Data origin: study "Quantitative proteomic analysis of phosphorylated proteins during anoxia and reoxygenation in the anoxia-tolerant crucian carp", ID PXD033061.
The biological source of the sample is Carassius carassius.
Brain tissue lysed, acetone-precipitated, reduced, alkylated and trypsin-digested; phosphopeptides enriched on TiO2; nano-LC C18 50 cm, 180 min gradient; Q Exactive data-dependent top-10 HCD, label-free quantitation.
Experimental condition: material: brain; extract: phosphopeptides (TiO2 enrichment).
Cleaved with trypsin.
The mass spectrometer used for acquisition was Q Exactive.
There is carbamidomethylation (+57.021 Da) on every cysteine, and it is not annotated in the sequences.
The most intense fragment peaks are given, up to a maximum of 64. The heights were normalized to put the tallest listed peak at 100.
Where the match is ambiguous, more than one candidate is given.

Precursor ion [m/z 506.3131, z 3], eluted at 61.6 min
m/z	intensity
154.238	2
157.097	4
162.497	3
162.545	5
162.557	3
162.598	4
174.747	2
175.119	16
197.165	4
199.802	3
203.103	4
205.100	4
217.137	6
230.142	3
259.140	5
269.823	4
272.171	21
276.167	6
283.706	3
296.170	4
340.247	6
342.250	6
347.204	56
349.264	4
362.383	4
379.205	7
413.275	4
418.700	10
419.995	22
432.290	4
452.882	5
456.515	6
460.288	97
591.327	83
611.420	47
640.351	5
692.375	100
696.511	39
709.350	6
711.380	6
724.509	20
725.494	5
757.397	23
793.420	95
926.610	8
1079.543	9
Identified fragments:
ion	m/z
y1 +R	175.119
y2 +T	276.167
y3 +A	347.204
y4 +L	460.288
y5 +M	591.327
y5^2	296.170
y6 +T	692.375
y7 +T	793.420
b6	611.420
b7 +L	724.509
b9 +TT	926.610
y2-NH3	259.140
a7	696.511
TT internal	203.103
Peptide call: KLKGAILTTMLATR - 99%
Monoisotopic mass: 1515.9171 Da; Matched intensity: 74%; Observed mass: 1515.917 Da; Order not shown by the fragments: K1-I6